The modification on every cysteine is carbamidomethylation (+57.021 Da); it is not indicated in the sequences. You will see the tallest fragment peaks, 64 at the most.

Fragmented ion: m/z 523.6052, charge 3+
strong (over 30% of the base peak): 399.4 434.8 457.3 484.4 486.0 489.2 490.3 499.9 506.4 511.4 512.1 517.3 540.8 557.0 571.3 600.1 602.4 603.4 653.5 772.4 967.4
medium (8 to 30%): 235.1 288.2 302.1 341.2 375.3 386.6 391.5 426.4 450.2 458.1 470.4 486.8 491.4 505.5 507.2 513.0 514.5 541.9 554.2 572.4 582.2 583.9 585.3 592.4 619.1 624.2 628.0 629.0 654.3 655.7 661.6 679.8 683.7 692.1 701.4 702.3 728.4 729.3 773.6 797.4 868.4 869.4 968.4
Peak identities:
288.2  y2+
375.3  y3+
399.4  b8++
434.8  b9++
457.3  b5+
458.1  b5+ isotope
484.4  b10++
489.2  y4+
490.3  y4+ isotope
499.9  y9++
540.8  b11++
554.2  b6-NH3+
557.0  y10++
571.3  b6+
572.4  b6+ isotope
585.3  y5-NH3+
592.4  y11++
602.4  y5+
603.4  y5+ isotope
628.0  y12++
692.1  y13++
701.4  y6+
702.3  y6+ isotope
772.4  y7+
773.6  y7+ isotope
797.4  b8+
868.4  b9+
869.4  b9+ isotope
967.4  b10+
968.4  b10+ isotope
Top hit: ADQAANPEAVINSLR
Match confidence: confident, 99%
Modified residues: none; Elemental formula: C65H109N21O24; Explained intensity: 59%; Backbone bonds with an ion: 11 of 14; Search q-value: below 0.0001

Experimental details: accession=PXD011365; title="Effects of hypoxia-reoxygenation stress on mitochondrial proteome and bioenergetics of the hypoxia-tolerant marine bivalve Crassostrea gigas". Taxonomy: Magallana gigas. Recorded for this sample: material: gill mitochondria; extract: phosphoprotein-enriched mitochondrial proteins. The sample was digested using trypsin. Fragment tolerance: 0.5 m/z.